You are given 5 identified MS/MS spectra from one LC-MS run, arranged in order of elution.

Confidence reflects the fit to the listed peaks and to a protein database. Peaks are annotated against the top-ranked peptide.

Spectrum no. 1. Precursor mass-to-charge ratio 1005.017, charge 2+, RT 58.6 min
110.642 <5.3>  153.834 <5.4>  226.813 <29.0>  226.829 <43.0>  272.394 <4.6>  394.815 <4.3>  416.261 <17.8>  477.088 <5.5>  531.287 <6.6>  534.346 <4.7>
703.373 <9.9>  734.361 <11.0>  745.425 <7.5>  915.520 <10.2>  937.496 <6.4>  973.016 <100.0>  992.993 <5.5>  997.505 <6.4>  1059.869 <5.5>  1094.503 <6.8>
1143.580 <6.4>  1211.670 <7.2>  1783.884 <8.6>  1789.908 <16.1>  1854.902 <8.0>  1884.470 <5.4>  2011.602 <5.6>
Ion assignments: 416.261: y4 | 531.287: y5 | 703.373: y7 | 734.361: b4 | 915.520: y9 | 973.016: prec-CH4SO²⁺ | 1094.503: b7 | 1211.670: y12-CH4SO
Suggested sequence: (tmtpro)-AENDM(ox)NVLVATDVAAR
Certainty: 0.90

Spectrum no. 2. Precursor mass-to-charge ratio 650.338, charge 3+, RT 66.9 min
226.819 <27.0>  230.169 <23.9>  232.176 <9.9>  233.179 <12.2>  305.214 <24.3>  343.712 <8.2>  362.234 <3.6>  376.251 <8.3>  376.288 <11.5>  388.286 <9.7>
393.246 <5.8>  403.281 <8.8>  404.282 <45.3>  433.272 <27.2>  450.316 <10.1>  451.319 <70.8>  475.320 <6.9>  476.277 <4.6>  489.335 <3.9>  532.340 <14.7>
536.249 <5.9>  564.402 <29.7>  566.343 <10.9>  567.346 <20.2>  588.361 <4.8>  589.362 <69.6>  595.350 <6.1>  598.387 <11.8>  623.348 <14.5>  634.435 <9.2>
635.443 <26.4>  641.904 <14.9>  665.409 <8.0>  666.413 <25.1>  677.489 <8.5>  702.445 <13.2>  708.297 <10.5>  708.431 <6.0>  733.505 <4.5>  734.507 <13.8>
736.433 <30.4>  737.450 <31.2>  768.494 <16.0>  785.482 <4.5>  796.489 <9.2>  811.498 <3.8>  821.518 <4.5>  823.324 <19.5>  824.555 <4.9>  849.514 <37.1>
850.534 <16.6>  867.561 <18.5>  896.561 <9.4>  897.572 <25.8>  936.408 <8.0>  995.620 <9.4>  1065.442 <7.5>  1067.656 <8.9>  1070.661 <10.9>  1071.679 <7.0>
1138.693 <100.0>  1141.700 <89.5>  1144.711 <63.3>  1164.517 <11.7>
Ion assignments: 305.214: tag ion | 376.288: a1 | 404.282: b1 | 475.320: b2 | 536.249: y4 | 589.362: b3 | 708.297: y6 | 785.482: b5 | 823.324: y7 | 936.408: y8 | 1065.442: y9 | 1164.517: y10
Suggested sequence: (tmtpro)-VANPVVELDGDEMTR
Certainty: 0.99

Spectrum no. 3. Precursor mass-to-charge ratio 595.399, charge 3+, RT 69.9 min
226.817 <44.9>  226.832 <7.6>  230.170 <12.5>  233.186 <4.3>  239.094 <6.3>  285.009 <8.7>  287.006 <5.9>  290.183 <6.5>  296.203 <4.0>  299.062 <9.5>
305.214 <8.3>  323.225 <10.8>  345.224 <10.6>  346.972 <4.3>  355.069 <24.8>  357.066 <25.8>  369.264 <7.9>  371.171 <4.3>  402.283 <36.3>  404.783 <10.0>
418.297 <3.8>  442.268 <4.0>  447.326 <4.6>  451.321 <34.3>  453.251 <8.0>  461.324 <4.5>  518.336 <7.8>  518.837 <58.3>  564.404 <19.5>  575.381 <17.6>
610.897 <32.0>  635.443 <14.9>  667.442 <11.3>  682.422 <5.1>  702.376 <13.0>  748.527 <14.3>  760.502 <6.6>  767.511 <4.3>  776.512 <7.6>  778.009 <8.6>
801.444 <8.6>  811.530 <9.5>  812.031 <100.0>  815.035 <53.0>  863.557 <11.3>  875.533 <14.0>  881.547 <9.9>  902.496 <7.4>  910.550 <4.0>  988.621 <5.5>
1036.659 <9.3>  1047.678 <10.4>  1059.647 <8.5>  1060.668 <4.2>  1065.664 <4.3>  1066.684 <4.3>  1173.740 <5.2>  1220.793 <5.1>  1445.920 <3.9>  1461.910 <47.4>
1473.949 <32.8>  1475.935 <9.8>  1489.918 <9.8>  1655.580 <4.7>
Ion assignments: 305.214: tag ion | 369.264: b1²⁺ | 404.783: b2²⁺ | 451.321: y1 | 461.324: b3²⁺ | 518.837: b4²⁺ | 564.404: y2 | 575.381: b5²⁺ | 610.897: b6²⁺ | 635.443: y3 | 667.442: b7²⁺ | 748.527: y4 | 863.557: y5 | 1036.659: b4 | 1047.678: y7 | 1220.793: b6
Suggested sequence: (tmtpro)-K(tmtpro)ALDLALK(tmtpro)
Certainty: 0.99

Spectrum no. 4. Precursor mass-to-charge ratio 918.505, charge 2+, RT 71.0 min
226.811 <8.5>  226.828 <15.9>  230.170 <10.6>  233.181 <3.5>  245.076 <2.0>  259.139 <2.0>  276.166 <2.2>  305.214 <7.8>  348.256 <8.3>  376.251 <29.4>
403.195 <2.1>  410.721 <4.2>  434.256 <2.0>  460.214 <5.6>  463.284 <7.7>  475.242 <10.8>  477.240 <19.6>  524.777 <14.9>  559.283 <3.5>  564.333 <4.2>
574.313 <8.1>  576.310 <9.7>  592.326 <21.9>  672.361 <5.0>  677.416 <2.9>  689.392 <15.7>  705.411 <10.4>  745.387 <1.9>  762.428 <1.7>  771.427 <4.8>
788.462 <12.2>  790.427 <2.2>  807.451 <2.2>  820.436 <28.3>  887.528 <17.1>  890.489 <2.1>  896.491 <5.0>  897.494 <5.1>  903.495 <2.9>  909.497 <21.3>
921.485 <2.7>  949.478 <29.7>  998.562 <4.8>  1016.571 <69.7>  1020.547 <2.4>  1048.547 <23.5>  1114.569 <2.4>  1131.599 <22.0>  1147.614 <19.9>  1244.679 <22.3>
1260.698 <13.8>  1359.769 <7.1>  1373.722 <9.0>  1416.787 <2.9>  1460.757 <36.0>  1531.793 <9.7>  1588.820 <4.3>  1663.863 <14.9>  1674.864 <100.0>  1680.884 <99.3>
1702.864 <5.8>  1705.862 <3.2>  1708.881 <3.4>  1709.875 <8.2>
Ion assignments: 245.076: int. DE | 259.139: y2-NH3 | 276.166: y2 | 305.214: tag ion | 348.256: a1 | 376.251: b1 | 403.195: y4-NH3 | 460.214: y5-NH3 | 463.284: b2 | 477.240: y5 | 559.283: y6-NH3 | 564.333: a3 | 574.313: b3-H2O | 576.310: y6 | 592.326: b3 | 672.361: y7-NH3 | 677.416: a4 | 689.392: y7 | 705.411: b4 | 771.427: y8-NH3 | 788.462: y8 | 820.436: b5 | 887.528: y9 | 909.497: prec-H2O²⁺ | 921.485: a6 | 949.478: b6 | 998.562: y10-H2O | 1016.571: y10 | 1020.547: a7 | 1048.547: b7 | 1114.569: y11-NH3 | 1131.599: y11 | 1147.614: b8 | 1244.679: y12 | 1260.698: b9 | 1359.769: b10 | 1373.722: y13 | 1416.787: b11 | 1460.757: y14
Suggested sequence: (tmtpro)-ASEIDEVVLVGGSTR
Certainty: 0.99

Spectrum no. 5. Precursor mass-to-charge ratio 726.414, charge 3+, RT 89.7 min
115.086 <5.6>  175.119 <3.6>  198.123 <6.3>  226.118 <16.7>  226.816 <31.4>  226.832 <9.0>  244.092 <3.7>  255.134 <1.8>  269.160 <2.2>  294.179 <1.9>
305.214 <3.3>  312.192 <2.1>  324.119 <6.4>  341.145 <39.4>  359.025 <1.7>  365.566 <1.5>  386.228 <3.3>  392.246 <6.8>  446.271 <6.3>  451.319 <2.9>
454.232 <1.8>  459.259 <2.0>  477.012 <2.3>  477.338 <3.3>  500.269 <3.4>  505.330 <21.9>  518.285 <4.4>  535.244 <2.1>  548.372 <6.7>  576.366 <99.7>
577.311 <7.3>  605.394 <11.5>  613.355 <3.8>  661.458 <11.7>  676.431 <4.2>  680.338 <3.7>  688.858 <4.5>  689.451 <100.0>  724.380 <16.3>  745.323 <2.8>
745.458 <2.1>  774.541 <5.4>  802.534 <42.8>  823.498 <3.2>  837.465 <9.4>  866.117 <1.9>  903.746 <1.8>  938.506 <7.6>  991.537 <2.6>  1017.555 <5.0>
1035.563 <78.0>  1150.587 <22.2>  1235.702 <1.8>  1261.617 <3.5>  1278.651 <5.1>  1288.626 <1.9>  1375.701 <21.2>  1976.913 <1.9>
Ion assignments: 175.119: y1 | 198.123: int. PQ-CO | 226.118: int. PQ | 244.092: int. QD | 294.179: int. PTL-H2O | 305.214: tag ion | 312.192: int. PTL | 341.145: int. PQD | 392.246: b1 | 446.271: y4 | 454.232: int. IPQD | 459.259: int. PTLF | 477.338: a2 | 505.330: b2 | 518.285: y9²⁺ | 548.372: a3 | 576.366: b3 | 577.311: y5 | 661.458: a4 | 689.451: b4 | 724.380: y6 | 774.541: a5 | 802.534: b5 | 837.465: y7 | 938.506: y8 | 1017.555: y9-H2O | 1035.563: y9 | 1150.587: y10 | 1261.617: y11-NH3 | 1278.651: y11 | 1375.701: y12
Suggested sequence: (tmtpro)-SLAIIPQDPTLFMGTIR
Certainty: 0.99

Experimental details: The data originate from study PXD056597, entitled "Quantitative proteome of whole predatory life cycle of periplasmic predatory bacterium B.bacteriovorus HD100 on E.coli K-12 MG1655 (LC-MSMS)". Species: Bdellovibrio bacteriovorus HD100. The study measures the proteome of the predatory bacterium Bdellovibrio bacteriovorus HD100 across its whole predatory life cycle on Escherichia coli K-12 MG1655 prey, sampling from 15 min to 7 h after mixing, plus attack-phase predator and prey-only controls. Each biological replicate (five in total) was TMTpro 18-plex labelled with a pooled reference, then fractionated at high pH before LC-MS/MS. Conditions of this sample: strain: HD100 and K-12 MG1655; material: cell pellet; genotype: wild type; medium: Ca/HEPES buffer. Cleaved with trypsin. These spectra were measured on Orbitrap Fusion Lumos.